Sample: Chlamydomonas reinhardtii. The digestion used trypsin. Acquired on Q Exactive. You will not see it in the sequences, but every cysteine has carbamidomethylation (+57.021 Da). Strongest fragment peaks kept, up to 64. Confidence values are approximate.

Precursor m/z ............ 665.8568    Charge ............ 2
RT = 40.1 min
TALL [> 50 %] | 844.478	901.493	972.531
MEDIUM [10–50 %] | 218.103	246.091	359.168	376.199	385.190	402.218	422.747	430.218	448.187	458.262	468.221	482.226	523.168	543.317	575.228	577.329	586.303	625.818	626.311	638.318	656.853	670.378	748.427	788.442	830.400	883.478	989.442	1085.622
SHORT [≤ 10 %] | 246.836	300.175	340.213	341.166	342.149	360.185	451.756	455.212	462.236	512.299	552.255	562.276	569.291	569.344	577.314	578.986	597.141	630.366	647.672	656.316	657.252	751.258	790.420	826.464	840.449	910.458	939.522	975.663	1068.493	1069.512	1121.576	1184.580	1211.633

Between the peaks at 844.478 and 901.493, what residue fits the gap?
Spacing 57.015 -> glycine (G), residue mass 57.021.

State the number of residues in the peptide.
Peptide length = 13 residues.

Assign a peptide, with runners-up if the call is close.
{"MNLAGPGLTETVK": 0.99}

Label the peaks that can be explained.
b2: 246.09
b3-H2O: 341.17
b3-NH3: 342.15
b3: 359.17
a4: 402.22
y8 2+: 422.75
b4: 430.22
y4-H2O: 458.26
y11 2+: 543.32
y5: 577.31
precursor-H2O 2+: 656.85
y8-H2O: 826.46
y8: 844.48
y9-H2O: 883.48
y9: 901.49
y10: 972.53
b11-NH3: 1068.49
y11: 1085.62
b12: 1184.58

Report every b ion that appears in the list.
b2, b3, b4 and b12.

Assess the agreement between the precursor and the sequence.
Using the theoretical m/z of 665.8554, one obtains an error of +2.1 ppm.

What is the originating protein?
Succinate dehydrogenase [ubiquinone] cytochrome b small subunit (A0A1Q2XCW7), residues 96 to 108 (other genes whose proteins hold it: 1).

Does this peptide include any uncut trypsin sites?
No missed sites.